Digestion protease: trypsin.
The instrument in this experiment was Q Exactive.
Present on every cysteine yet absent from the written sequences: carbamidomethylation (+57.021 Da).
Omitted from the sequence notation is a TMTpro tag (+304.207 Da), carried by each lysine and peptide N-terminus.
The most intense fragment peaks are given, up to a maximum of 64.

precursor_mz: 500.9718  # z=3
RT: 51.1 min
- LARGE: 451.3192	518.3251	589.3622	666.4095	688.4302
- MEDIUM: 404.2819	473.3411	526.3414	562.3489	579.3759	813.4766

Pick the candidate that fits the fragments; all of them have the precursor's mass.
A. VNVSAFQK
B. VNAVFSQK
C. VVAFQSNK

Candidate B. b and y ions matched in the spectrum: 4 for A, 8 for B and 2 for C.

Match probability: 99%
Peak labels: b(1) (404.28), y(1) (451.32), b(2) (518.33), y(2)-NH3 (562.35), y(2) (579.38), b(3) (589.36), y(3) (666.41), b(4) (688.43), y(4) (813.48)